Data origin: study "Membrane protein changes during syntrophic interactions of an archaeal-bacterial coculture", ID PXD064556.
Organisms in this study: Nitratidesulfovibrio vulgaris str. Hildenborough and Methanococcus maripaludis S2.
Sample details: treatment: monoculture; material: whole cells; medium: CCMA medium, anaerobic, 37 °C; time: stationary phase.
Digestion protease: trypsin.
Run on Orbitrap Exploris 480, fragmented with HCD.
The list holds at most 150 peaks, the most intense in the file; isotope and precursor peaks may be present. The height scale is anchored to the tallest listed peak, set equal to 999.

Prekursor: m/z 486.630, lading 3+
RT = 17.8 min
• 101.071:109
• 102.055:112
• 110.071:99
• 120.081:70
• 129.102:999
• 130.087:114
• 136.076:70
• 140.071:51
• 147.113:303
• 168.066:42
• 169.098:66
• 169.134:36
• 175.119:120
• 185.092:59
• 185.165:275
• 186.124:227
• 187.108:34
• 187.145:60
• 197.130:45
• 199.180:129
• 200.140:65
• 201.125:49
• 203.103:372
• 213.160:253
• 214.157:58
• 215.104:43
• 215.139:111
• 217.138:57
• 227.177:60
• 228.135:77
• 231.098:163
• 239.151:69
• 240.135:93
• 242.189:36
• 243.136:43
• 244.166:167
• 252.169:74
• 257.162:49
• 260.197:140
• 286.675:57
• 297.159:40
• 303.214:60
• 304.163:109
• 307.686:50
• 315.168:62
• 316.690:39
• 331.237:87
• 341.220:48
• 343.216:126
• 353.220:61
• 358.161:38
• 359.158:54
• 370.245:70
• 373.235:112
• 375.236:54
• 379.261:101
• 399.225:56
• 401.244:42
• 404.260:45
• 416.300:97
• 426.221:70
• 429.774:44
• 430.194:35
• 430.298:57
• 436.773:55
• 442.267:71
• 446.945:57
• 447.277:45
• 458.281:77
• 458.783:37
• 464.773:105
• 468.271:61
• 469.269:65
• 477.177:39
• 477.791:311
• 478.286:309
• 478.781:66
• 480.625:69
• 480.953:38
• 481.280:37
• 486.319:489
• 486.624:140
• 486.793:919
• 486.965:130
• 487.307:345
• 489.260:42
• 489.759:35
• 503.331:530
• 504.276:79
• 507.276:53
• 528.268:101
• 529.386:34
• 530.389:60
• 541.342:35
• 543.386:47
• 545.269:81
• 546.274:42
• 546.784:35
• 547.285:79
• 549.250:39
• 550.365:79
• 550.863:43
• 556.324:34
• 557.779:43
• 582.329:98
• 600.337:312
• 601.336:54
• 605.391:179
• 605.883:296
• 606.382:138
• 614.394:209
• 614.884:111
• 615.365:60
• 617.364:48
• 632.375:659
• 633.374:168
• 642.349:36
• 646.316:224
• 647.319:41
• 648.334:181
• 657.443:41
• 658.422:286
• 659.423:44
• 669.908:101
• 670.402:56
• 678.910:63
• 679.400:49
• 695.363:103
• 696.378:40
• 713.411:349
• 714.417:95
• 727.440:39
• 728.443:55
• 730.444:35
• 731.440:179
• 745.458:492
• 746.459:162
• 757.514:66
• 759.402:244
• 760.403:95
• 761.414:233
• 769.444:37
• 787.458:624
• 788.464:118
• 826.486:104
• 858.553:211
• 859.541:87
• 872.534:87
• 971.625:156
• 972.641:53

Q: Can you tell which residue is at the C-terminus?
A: Lysine (K).

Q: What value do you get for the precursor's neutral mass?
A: 1456.868 Da [(m/z − 1.00728) × 3].

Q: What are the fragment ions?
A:
y1 +K: 147.113
y2 +R: 303.214
y3 +I: 416.300
y4 +S: 503.331
y4++: 252.169
y5 +E: 632.375
y5++: 316.690
y6 +L: 745.458
y6++: 373.235
y7++ +I: 429.774
y8 +I: 971.625
y9++ +K: 550.365
y10++ +Q: 614.394
y11++ +E: 678.910
b2 +TE: 231.098
b3 +Q: 359.158
b5 +KI: 600.337
y1-H2O: 129.102
y1-NH3: 130.087
y3-NH3++: 200.140
y5-H2O++: 307.686
y6-H2O: 727.440
y10-H2O++: 605.391
y10-NH3++: 605.883
y11-H2O++: 669.908
y11-NH3++: 670.402
b5-H2O: 582.329
b8-H2O++: 469.269
a2: 203.103
precursor-H2O+++: 480.625
precursor-NH3+++: 480.953
II-CO internal: 199.180
SI internal: 201.125
LE-CO internal: 215.139
II internal: 227.177
KI internal: 242.189
LE internal: 243.136
QK internal: 257.162
QKI internal: 370.245
Imm-Q: 101.071
Imm-E: 102.055
y9++ 13C: 550.863
b5 13C: 601.336
y10-NH3++ 13C: 606.382
y5 13C: 633.374
y6 13C: 746.459

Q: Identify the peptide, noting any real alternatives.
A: TEQKIILESIRK (99%)

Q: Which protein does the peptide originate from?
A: Phosphoenolpyruvate synthase (ppsA, Q6LY97, Methanococcus maripaludis), residues 745 to 756.

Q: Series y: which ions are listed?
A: y1, y2, y3, y4, y5, y6, y7, y8, y9, y10 and y11.

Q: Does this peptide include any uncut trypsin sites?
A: 2, located after K4 and R11.

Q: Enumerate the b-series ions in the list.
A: b2, b3 and b5.